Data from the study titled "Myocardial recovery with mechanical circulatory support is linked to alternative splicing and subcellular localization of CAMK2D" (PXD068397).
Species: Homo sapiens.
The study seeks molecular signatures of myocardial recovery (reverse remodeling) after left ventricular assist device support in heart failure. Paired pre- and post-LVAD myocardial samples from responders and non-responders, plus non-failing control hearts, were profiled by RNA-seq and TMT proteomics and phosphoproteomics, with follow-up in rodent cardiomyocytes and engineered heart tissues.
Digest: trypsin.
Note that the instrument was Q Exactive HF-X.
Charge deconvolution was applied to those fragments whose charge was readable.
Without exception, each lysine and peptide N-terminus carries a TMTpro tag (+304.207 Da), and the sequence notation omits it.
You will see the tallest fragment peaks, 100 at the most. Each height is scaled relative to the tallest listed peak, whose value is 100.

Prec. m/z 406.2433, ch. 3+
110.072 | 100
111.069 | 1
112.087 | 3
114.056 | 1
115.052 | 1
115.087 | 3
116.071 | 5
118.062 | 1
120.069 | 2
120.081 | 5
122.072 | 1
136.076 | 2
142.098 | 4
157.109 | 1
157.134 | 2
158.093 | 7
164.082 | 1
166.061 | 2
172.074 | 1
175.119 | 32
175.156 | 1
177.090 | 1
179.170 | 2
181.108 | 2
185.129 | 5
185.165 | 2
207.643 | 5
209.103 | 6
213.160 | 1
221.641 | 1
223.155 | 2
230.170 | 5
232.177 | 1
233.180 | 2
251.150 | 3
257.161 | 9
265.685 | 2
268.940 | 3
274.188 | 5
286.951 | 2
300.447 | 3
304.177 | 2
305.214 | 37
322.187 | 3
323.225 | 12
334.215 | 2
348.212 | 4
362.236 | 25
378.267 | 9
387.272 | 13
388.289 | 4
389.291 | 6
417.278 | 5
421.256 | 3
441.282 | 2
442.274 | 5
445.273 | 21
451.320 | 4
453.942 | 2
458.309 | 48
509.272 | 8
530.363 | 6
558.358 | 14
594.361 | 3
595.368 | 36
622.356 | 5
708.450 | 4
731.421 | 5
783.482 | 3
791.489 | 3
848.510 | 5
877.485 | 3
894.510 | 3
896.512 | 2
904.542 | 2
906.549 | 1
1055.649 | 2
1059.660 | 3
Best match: GM(+15.99)LHALVR [0.99]
Mods: oxidation on M2
Formula: C47[13C]7H94N14[15N]2O13S
Monoisotopic mass: 1215.7083 Da
Share of listed intensity explained: 73%
Bonds covered: 7 of 7
Source protein: Kidney mitochondrial carrier protein 1 (SLC25A30, Q5SVS4)
Residues: 51-58
Protein's organism: Homo sapiens
Observed mass: 1215.708 Da
Stretches of unproven order: none
What each peak is: immonium H at 110.072, y4 at 458.309, cleaved tag at 305.214, y5 at 595.368, y1 at 175.119, b1 at 362.236, b2-64 at 445.273, b3-64 at 558.358, y3 at 387.272, y2-17 at 257.161, b2 at 509.272, y1-17 at 158.093, HA internal at 209.103, y2 at 274.188, AL internal at 185.129, b3 at 622.356, y6 at 708.450, LHA internal at 322.187, y7-64 at 791.489, HALV internal at 421.256, LH internal at 251.150, a3 at 594.361, immonium R-17 at 112.087, HA-28 internal at 181.108, y4-17 at 441.282, LH-28 internal at 223.155, AL-28 internal at 157.134, LV-28 internal at 185.165, LV internal at 213.160, y1-18 at 157.109